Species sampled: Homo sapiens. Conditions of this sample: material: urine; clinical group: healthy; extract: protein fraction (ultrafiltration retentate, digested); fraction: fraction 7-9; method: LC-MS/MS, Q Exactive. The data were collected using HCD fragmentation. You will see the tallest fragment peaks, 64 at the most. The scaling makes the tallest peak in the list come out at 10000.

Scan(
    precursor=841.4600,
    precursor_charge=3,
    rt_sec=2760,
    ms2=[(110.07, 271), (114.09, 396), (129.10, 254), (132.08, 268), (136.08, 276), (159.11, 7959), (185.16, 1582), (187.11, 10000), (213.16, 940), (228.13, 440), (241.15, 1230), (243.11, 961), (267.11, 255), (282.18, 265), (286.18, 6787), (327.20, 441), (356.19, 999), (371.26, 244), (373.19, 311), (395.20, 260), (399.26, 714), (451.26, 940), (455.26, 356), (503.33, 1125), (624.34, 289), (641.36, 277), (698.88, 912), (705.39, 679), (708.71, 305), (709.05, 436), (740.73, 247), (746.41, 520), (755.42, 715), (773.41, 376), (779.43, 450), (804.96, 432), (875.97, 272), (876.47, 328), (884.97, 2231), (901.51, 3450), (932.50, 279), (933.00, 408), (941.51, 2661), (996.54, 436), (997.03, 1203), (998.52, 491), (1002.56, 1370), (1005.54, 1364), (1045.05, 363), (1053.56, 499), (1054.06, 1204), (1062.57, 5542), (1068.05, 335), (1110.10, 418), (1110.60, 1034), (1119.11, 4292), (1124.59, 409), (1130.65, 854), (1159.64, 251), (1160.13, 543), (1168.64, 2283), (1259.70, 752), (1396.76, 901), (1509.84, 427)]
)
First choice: SVVLNQLC[Carbamidomethyl]VLHEKTPVSDRVTK
Est. probability: 0.99
Modifications: carbamidomethylation on C8 | Explained intensity: 93% | Source protein: Albumin (ALB, P02768) | Position in protein: 478-499 | Organism: Homo sapiens
Peaks accounted for:
110.07,immonium H
129.10,y1-H2O
159.11,a2
185.16,int VL-CO
187.11,b2
213.16,int VL
228.13,int LN
243.11,int NQ
267.11,int HE
286.18,b3
327.20,int VLN
356.19,int LNQ
371.26,a4
373.19,int LC[Carbamidomethyl]V
395.20,int HEK
399.26,b4
451.26,y8^2
455.26,int VLNQ
503.33,y4
624.34,b6-NH3
641.36,b6
698.88,y12^2
705.39,y6
746.41,y19^3
755.42,y13^2
779.43,y20^3
804.96,y14^2
875.97,y15-H2O^2
876.47,y15-NH3^2
884.97,y15^2
901.51,y8
932.50,y16-H2O^2
933.00,y16-NH3^2
941.51,y16^2
996.54,y17-H2O^2
997.03,y17-NH3^2
1002.56,y9
1005.54,y17^2
1053.56,y18-H2O^2
1054.06,y18-NH3^2
1062.57,y18^2
1110.10,y19-H2O^2
1110.60,y19-NH3^2
1119.11,y19^2
1130.65,y10
1159.64,y20-H2O^2
1160.13,y20-NH3^2
1168.64,y20^2
1259.70,y11
1396.76,y12
1509.84,y13